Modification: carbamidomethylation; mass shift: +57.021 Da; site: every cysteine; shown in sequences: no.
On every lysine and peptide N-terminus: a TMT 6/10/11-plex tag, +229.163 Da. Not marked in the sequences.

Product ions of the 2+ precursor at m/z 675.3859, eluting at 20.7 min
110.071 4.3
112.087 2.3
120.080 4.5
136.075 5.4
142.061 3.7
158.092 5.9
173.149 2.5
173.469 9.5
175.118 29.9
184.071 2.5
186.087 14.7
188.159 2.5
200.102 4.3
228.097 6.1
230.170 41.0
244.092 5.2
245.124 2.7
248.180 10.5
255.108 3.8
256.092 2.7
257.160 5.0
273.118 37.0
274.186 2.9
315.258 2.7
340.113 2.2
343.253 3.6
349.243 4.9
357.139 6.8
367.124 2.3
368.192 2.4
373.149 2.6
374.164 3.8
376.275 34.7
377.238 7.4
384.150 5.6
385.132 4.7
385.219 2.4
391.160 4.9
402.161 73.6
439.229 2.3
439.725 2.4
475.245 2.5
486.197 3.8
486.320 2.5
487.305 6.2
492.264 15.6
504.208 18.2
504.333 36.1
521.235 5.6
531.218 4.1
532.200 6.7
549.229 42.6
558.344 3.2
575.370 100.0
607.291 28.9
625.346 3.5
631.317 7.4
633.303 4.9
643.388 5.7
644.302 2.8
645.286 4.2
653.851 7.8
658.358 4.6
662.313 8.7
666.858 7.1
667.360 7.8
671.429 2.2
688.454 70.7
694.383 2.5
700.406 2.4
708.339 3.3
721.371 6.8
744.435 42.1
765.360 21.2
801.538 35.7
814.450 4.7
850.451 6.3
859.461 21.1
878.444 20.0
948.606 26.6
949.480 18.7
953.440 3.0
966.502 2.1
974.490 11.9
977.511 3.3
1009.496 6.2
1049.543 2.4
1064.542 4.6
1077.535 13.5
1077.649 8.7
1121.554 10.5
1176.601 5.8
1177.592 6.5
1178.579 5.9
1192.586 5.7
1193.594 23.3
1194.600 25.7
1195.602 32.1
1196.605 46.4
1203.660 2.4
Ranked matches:
1) MWDLAAGK: 85%
Modified residues: only the fixed ones
Molecular formula: C56[13C]8H102N12[15N]2O15S
Monoisotopic mass: 1348.7579 Da
Precursor mass error: -0.5 ppm
Bond coverage: 4 of 7
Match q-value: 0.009
Protein match: Pre-mRNA-splicing factor PRP46 (CTHT_0008910, G0S066)
Protein positions: 339-346
Organism: Chaetomium thermophilum
Measured neutral mass: 1348.757 Da
Order taken from the database: M1-D3, A6-G7
Peak labels:
y1+	376.275
y3+	504.333
y4+	575.370
y5+	688.454
b3+	662.313
b7+	974.490
y3-H2O+	486.320
y3-NH3+	487.305
y4-NH3+	558.344
y5-NH3+	671.429
b3-H2O+	644.302
internal AAG	200.102
intact tag	230.170

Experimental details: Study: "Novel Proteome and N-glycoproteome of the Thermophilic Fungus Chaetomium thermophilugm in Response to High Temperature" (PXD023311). This one is from Thermochaetoides thermophila. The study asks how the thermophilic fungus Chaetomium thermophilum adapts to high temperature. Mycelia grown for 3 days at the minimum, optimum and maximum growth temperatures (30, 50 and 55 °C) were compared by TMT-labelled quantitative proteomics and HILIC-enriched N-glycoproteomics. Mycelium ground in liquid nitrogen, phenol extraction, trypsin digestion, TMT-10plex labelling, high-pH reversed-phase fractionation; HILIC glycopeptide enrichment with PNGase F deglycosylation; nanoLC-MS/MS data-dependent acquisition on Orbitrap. The protease used was trypsin. These are HCD spectra acquired on Q Exactive Plus.